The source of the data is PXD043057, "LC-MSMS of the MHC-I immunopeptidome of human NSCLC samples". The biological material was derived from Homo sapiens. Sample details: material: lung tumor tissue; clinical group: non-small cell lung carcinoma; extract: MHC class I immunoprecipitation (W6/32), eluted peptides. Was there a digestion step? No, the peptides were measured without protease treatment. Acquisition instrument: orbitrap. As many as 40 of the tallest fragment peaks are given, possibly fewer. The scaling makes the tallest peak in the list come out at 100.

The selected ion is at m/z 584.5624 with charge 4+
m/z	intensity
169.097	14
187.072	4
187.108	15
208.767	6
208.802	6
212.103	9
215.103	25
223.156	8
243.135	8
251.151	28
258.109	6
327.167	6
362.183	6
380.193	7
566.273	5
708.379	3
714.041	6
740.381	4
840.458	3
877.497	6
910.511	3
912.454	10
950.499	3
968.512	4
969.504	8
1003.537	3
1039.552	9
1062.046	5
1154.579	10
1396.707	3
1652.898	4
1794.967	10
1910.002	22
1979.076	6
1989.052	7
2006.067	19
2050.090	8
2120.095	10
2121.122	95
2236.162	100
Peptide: VDAAVQRAAELELEKKQEPNP - 90%
Mods: none | Molecular formula: C100H167N29O35 | Calculated mass: 2334.2179 Da | Bond coverage: 7 of 20 | Protein: Homeobox protein TGIF2LX (TGIF2LX, Q8IUE1) | Location: 221-241 | Order not fixed by the main ion series: V5-L13, K15-E18, P19-P21
Peak assignments:
169.097	14	?
187.072	4	internal DA
187.108	15	a2
208.767	6	?
208.802	6	?
212.103	9	y2-H2O
215.103	25	b2
223.156	8	?
243.135	8	internal EL
251.151	28	?
258.109	6	internal QE
327.167	6	y3
362.183	6	?
380.193	7	?
566.273	5	?
708.379	3	?
714.041	6	?
740.381	4	?
840.458	3	y7
877.497	6	?
910.511	3	?
912.454	10	?
950.499	3	?
968.512	4	?
969.504	8	y8
1003.537	3	?
1039.552	9	?
1062.046	5	?
1154.579	10	?
1396.707	3	?
1652.898	4	?
1794.967	10	?
1910.002	22	?
1979.076	6	y17
1989.052	7	?
2006.067	19	?
2050.090	8	y18
2120.095	10	?
2121.122	95	y19
2236.162	100	y20